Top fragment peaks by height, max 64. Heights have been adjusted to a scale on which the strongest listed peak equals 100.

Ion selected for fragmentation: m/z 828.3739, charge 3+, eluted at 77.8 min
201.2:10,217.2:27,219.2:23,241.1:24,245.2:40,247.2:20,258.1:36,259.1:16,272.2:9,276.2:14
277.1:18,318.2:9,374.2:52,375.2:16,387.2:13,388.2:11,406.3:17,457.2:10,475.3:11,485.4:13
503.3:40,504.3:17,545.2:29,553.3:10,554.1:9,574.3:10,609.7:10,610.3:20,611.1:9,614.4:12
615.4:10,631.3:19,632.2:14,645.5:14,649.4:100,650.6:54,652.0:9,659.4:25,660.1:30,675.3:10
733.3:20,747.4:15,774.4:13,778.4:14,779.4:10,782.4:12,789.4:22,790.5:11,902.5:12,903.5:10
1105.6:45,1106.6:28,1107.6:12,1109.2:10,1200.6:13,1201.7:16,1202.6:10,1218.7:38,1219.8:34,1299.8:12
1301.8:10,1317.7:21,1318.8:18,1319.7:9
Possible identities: {"TTNPM(ox)WNEDLVFVAAEPFEEQ": "85%", "none of these": "15%"}
Mods: oxidation on M5
Molecular formula: C111H159N25O38S
Theoretical neutral mass: 2482.0999 Da
Error: +0.0 ppm
Explained intensity: 44%
Backbone bonds with an ion: 9 of 20
Protein: FT-interacting protein 1 (FTIP1, Q9FL59)
Precursor neutral mass: 2482.100 Da
Peptide ends: one end was not made by the enzyme
Fragment assignments:
201.2:10 ?,217.2:27 ?,219.2:23 ?,241.1:24 ?,245.2:40 ?,247.2:20 ?,258.1:36 ?,259.1:16 ?,272.2:9 ?,276.2:14 y2
277.1:18 ?,318.2:9 ?,374.2:52 b6++,375.2:16 ?,387.2:13 y3-H2O,388.2:11 ?,406.3:17 ?,457.2:10 ?,475.3:11 ?,485.4:13 ?
503.3:40 ?,504.3:17 ?,545.2:29 ?,553.3:10 ?,554.1:9 ?,574.3:10 ?,609.7:10 ?,610.3:20 ?,611.1:9 ?,614.4:12 ?
615.4:10 ?,631.3:19 y5-H2O,632.2:14 ?,645.5:14 ?,649.4:100 y5,650.6:54 y5 iso1,652.0:9 ?,659.4:25 b11++,660.1:30 ?,675.3:10 ?
733.3:20 b12++,747.4:15 b6,774.4:13 ?,778.4:14 y6,779.4:10 ?,782.4:12 b13++,789.4:22 ?,790.5:11 ?,902.5:12 y8-H2O,903.5:10 ?
1105.6:45 b9,1106.6:28 b9 iso1,1107.6:12 ?,1109.2:10 ?,1200.6:13 b10-H2O,1201.7:16 ?,1202.6:10 ?,1218.7:38 b10,1219.8:34 b10 iso1,1299.8:12 ?
1301.8:10 ?,1317.7:21 b11,1318.8:18 b11 iso1,1319.7:9 ?

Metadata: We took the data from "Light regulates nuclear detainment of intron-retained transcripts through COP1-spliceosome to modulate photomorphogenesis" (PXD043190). Species sampled: Arabidopsis thaliana. Digested with trypsin. Fragmentation by HCD; spectra measured on Orbitrap Fusion. Low-resolution MS/MS; allow 0.5 m/z on fragment masses.